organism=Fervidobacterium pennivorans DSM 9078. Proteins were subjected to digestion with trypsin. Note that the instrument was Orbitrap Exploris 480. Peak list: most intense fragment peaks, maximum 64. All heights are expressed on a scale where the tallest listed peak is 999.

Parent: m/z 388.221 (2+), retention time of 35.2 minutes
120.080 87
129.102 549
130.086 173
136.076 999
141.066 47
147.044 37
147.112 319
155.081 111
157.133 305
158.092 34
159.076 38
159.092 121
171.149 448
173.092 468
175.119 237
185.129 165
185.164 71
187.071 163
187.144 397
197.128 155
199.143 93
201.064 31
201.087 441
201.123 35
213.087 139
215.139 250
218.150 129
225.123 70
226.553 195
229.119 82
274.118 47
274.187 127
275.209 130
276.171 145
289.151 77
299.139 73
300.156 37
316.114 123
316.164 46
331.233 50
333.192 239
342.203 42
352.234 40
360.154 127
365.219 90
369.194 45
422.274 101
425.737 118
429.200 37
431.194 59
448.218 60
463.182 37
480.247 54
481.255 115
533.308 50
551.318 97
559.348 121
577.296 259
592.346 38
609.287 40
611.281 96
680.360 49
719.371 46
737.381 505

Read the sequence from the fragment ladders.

At charge 2+, a precursor m/z of 388.221 gives a neutral mass of 774.427 Da.

y series, reading in from the C-terminus, initial value water plus a proton (19.018):
y1 147.112: +128.094 = K
y2 218.150: +71.038 = A
y3 365.219: +147.069 = F
y4 480.247: +115.028 = D
y5 577.296: +97.049 = P
Last y ion to MH+: 198.14 = possibly V + V

What the steps support is {198.14}PDFAK; they leave the rest open.

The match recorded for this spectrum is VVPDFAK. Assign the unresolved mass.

The gap of 198.14 is VV, calculated 198.137.
Its calculated mass is 774.428 Da, and the precursor gives 774.427.

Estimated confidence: strong, 95%
Annotated peaks:
129.102  y1-H2O+
171.149  a2+
147.112  y1+
577.296  y5+
130.086  y1-NH3+
218.150  y2+
199.143  b2+
365.219  y3+
120.080  imm F
289.151  y5++
480.247  y4+
201.123  y2-NH3+
Probably mixed in: IAELGEEFKK (3+), giving b2+ 185.129, y2+ 275.209, y3+ 422.274, y4+ 551.318, y5+ 680.360, y6+ 737.381